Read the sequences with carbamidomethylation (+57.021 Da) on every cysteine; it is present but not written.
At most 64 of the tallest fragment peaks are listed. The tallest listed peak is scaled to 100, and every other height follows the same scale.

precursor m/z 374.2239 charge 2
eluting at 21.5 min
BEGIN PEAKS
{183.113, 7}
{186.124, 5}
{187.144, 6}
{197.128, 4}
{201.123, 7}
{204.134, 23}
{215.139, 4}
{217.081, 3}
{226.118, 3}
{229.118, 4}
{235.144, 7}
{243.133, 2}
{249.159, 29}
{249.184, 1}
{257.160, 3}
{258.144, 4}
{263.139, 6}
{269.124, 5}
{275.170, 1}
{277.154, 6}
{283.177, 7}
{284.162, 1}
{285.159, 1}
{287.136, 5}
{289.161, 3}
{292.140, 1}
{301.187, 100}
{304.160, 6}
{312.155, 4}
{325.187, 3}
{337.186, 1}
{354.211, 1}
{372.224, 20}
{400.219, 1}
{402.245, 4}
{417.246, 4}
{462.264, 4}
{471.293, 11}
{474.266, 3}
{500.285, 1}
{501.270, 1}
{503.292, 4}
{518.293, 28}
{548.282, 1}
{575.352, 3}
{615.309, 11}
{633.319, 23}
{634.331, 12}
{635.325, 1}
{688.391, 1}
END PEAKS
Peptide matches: {"IYVAPGK": 0.99}
Modifications: none
Mass error: +0.8 ppm
Share of listed intensity explained: 56%
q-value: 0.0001
Protein's organism: Leishmania mexicana
Observed mass: 746.433 Da
Assigned peaks: 204.134 is y2 | 301.187 is y3 | 372.224 is y4 | 471.293 is y5 | 277.154 is b2 | 186.124 is y2-H2O | 283.177 is y3-H2O | 284.162 is y3-NH3 | 354.211 is y4-H2O | 249.159 is a2 | 226.118 is int. APG | 235.144 is int. YV-CO | 263.139 is int. YV | 325.187 is int. VAPG

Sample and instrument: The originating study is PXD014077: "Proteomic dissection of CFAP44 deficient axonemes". This one is from Leishmania mexicana MHOM/GT/2001/U1103. Sample details: strain: MHOM/GT/2001/U1103 Cas9 T7; material: flagellar skeletons (axonemes) of promastigotes; genotype: parental (Cas9 T7); extract: detergent- and salt-insoluble flagellar skeleton fraction. The digesting enzyme was trypsin. Mass spectrometer Q Exactive, fragmentation HCD.